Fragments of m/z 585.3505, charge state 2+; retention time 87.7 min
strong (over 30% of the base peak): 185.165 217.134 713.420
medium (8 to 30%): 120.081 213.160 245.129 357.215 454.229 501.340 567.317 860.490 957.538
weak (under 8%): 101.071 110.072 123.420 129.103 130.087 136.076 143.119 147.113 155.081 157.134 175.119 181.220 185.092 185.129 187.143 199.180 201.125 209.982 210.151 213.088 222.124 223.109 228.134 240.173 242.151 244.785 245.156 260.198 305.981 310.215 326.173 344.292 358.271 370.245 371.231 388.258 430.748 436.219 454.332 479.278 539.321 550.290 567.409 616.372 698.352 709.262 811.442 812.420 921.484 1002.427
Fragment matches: 147.113 is y1, 260.198 is y2, 388.258 is y3, 501.340 is y4, 616.372 is y5, 713.420 is y6, 357.215 is y6^2, 860.490 is y7, 430.748 is y7^2, 957.538 is y8, 479.278 is y8^2, 213.160 is b2, 310.215 is b3, 129.103 is y1-H2O, 130.087 is y1-NH3, 370.245 is y3-H2O, 371.231 is y3-NH3, 185.165 is a2, 185.092 is int PD-CO, 213.088 is int PD, 217.134 is int PF-CO, 242.151 is int LQ, 245.129 is int PF, 326.173 is int PDL, 454.229 is int PDLQ, 567.317 is int PDLQL, 698.352 is int PFPDLQ, 101.071 is imm Q, 120.081 is imm F
Match: VIPFPDLQLK (99%)
Molecular formula: C57H92N12O14
Bond coverage: 8 of 9
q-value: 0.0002
Protein: Transcriptional regulator, Phage-type (CD630_29270, Q184B4)
Position in protein: 370-379
Protein's organism: Clostridioides difficile
Residues the ladder does not order: V1-I2

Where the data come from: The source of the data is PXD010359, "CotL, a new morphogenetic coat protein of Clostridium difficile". Organism of origin: Clostridioides difficile 630. The study characterises CotL, a spore coat protein of Clostridioides difficile needed for assembly of the spore coat and exosporium. Shotgun proteomics of purified spores was used to identify spore proteins. Only one run, from strain 630 spores, is deposited here. Recorded for this sample: strain: 630; material: spores; extract: total spore proteins, urea 8 M. The digesting enzyme was trypsin. Instrument: Q Exactive HF, HCD.